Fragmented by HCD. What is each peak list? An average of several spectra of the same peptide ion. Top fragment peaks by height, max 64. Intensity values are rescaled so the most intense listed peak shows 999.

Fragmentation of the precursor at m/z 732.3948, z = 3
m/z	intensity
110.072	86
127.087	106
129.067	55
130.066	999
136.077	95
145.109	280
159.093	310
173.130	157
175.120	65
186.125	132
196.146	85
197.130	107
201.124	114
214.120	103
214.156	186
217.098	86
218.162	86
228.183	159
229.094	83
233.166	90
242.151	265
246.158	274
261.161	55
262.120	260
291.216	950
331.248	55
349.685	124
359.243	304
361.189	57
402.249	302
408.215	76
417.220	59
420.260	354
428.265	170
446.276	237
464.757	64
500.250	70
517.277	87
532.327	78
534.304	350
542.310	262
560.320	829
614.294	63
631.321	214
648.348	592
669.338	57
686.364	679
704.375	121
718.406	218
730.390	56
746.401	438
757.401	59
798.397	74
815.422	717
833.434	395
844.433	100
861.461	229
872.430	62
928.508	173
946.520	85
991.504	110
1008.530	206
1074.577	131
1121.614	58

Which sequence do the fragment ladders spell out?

Given a precursor m/z of 732.3948 and a charge of 3+, the neutral mass equals 2194.163 Da.

y series, C-terminal residue first, counted from water plus a proton (19.018):
y1 291.216: +272.198 = K(+144.10)
y2 420.260: +129.044 = E
y3 534.304: +114.044 = N
y4 648.348: +114.044 = N
y6 861.461: +213.113 = a gap, perhaps G + R, or N + V
y7 1008.530: +147.069 = F
y8 1121.614: +113.084 = L/I
From the last y ion up to MH+: 1073.56 = residues left unassigned

Reading the b ions from the N-terminus, with a proton (1.007) as the start:
b1 246.158: +245.151 = T with the terminal +144.10
b2 359.243: +113.085 = L/I
b3 446.276: +87.033 = S
b4 560.320: +114.044 = N
b5 746.401: +186.081 = W
b6 833.434: +87.033 = S
b7 946.520: +113.086 = L/I
b8 1074.577: +128.057 = Q

Combined: (itraq4)-TLSNWSLQLF{213.113}NNEK(itraq4). These steps give only the mass of each gap. Read L as L or I.

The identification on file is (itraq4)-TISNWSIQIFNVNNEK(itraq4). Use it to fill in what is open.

- NV: calculated 213.111, observed 213.113
Its calculated mass is 2194.163 Da, and the precursor gives 2194.163.

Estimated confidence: high
Peaks accounted for: y1 at 291.216; b4 at 560.320; b6-H2O at 815.422; y4 at 648.348; b5 at 746.401; b6 at 833.434; y2 at 420.260; y3 at 534.304; immonium W at 159.093; b2 at 359.243; y2-H2O at 402.249; intact tag at 145.109; b1 at 246.158; int(IQ) at 242.151; b4-H2O at 542.310; int(FN) at 262.120; b3 at 446.276; y6 at 861.461; a5 at 718.406; y4-NH3 at 631.321; y7 at 1008.530; int(IQ-CO) at 214.156; b7-H2O at 928.508; b3-H2O at 428.265; int(IS-CO) at 173.130; int(NV-CO) at 186.125; b8 at 1074.577; int(IS) at 201.124; y7-NH3 at 991.504; int(NV) at 214.120; y6-NH3 at 844.433; int(IF-CO) at 233.166; y3-NH3 at 517.277; a1 at 218.162; b7 at 946.520; int(NN) at 229.094; a4 at 532.327; y8 at 1121.614; int(FNV) at 361.189; y5-NH3 at 730.390; a2 at 331.248; int(IF) at 261.161